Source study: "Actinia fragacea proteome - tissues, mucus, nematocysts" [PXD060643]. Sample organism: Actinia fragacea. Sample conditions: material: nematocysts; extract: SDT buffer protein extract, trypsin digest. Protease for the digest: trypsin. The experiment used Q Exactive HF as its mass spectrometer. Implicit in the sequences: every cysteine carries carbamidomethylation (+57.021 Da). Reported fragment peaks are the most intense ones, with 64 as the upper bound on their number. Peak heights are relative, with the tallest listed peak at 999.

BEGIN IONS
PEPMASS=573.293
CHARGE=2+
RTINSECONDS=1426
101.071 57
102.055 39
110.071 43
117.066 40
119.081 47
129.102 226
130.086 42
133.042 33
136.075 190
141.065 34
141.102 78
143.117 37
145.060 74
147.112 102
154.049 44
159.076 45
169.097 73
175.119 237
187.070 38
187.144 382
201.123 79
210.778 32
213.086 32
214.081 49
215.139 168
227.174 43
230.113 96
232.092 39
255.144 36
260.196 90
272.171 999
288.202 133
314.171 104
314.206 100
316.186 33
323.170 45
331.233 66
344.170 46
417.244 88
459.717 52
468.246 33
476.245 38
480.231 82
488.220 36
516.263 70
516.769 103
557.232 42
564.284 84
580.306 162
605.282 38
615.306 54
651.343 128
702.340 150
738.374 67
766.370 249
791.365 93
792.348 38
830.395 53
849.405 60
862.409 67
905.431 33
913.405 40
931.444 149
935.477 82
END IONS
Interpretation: TLTQSVEDPR
Certainty: near certain
Formula: C47H80N14O19
Calculated monoisotopic mass: 1144.5724 Da
Protein match: Glutathione hydrolase 1 proenzyme-like (LOC116287880, A0A6P8H4U7)
Matched peaks: 101.071 imm Q, 102.055 imm E, 175.119 y1, 187.144 a2, 215.139 b2, 255.144 y2-NH3, 272.171 y2, 316.186 b3, 564.284 precursor-H2O(2+), 615.306 y5, 702.340 y6, 830.395 y7, 931.444 y8